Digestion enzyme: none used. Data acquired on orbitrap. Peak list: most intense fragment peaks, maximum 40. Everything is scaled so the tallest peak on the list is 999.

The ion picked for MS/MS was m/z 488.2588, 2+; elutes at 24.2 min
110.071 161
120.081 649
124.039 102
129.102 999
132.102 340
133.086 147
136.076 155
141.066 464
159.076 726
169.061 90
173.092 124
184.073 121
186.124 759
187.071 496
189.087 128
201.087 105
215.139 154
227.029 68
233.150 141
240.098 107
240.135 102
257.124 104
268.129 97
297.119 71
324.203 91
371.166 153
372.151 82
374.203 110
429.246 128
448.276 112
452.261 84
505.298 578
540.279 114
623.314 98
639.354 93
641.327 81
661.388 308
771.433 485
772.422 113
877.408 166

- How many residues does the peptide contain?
  10 residues in total.

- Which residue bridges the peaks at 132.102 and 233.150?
  A gap of 101.048 fits threonine (T), residue mass 101.048.

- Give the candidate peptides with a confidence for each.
  GEQGVGKSTL
P(correct): 99%
Also possible: nothing close

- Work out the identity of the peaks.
  132.102 is y1, 159.076 is a2, 169.061 is b2-H2O, 186.124 is internal GK, 187.071 is b2, 189.087 is internal ST, 215.139 is y2-H2O, 233.150 is y2, 297.119 is b3-H2O, 372.151 is b4, 374.203 is internal GKST, 448.276 is y4, 505.298 is y5, 661.388 is y7, 771.433 is y8-H2O, 772.422 is y8-NH3

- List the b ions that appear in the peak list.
  b2 and b4.

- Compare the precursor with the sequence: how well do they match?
  Theoretical m/z 488.2589; mass error -0.2 ppm.

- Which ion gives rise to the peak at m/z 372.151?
  It is b4 at m/z 372.151: the first 4 residues (GEQG), charge 1+.

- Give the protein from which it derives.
  GTP-binding protein GEM (GEM, P55040), residues 82 to 91.